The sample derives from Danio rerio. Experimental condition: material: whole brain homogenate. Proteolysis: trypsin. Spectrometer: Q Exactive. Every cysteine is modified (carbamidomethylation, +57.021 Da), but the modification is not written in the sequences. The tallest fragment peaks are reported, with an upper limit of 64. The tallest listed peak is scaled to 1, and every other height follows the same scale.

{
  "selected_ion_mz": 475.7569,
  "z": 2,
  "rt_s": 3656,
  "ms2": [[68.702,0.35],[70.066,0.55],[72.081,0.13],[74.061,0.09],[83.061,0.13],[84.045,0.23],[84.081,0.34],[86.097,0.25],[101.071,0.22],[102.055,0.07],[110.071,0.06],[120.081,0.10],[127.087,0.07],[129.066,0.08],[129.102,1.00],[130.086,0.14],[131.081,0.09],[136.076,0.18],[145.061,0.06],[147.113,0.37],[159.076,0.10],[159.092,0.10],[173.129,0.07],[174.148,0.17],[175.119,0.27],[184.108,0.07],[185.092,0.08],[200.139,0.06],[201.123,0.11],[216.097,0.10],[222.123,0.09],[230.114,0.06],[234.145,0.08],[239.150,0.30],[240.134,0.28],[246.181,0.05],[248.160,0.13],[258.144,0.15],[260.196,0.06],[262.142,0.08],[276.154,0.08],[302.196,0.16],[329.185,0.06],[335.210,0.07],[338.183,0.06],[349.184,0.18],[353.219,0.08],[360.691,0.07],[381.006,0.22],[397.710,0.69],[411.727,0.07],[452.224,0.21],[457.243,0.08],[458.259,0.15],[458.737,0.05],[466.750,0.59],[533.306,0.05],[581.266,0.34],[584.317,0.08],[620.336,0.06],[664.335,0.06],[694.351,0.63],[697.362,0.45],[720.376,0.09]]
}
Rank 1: QKLENYR - 99%
Chemical formula: C41H67N13O13; Theoretical neutral mass: 949.4981 Da; Precursor error: +1.2 ppm; Bond coverage: 6 of 6; Source protein: Cytochrome c oxidase subunit (cox6b1, Q6DH63); Location: 7-13; Protein's organism: Danio rerio; Neutral mass: 949.499 Da; Residues the ladder does not order: none
Peak labels: 175.119 (y1) | 338.183 (y2) | 452.224 (y3) | 581.266 (y4) | 694.351 (y5) | 411.727 (y6++) | 239.150 (b2-H2O) | 240.134 (b2-NH3) | 353.219 (b3-NH3) | 101.071 (a1) | 466.750 (p-H2O++) | 84.045 (immonium E-H2O) | 84.081 (immonium K-NH3) | 86.097 (immonium L/I) | 102.055 (immonium E) | 136.076 (immonium Y)